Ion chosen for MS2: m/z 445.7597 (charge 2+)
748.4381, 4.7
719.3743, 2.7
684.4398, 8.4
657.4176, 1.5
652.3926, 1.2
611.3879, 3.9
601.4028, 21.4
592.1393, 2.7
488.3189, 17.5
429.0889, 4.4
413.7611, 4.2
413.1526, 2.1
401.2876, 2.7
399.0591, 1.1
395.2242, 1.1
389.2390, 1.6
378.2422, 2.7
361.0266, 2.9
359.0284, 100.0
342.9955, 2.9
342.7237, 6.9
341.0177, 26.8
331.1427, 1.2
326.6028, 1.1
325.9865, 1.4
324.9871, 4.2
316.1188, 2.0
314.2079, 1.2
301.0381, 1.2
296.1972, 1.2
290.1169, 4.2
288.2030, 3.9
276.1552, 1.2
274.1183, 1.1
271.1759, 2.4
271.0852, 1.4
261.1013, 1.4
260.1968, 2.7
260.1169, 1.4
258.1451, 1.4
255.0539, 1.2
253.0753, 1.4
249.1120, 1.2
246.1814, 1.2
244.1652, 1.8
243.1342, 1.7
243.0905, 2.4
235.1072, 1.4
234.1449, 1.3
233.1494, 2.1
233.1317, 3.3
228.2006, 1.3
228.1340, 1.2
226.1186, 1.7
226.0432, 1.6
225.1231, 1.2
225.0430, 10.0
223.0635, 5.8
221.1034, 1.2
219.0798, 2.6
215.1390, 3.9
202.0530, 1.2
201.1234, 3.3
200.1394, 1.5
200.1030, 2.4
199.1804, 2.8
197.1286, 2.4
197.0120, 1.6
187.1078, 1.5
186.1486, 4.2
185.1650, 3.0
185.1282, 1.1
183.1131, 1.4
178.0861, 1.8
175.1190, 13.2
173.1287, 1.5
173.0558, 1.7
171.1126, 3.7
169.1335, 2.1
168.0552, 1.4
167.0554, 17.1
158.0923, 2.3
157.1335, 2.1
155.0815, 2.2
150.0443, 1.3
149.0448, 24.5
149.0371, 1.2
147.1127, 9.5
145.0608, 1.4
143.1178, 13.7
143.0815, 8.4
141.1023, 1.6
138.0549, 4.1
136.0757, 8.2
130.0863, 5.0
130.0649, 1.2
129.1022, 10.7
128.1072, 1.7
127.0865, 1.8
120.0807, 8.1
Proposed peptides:
- AAM[Oxidation]LSLLR, secure
Calculated mass: 889.5055 Da
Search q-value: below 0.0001
Taxon: Homo sapiens
Neutral mass: 889.505 Da
Fragment ions: 601.4028 is y(5), 488.3189 is y(4), 175.1190 is y(1), 684.4398 is y(6)-CH4SO, 143.0815 is b(2), 748.4381 is y(6), 413.7611 is p-CH4SO(2+), 290.1169 is b(3), 288.2030 is y(2), 401.2876 is y(3), 271.1759 is y(2)-NH3, 158.0923 is y(1)-NH3, 226.1186 is b(3)-CH4SO

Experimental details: Taxonomy: Homo sapiens. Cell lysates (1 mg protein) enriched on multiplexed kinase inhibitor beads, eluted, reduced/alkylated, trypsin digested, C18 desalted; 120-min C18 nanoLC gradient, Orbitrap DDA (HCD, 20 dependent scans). Sample conditions: strain: MOLM-14; material: cells; genotype: NRAS G12C; extract: multiplexed kinase inhibitor bead enrichment. Proteins were digested with trypsin. Fragmentation was carried out by HCD, with Q Exactive HF as the instrument.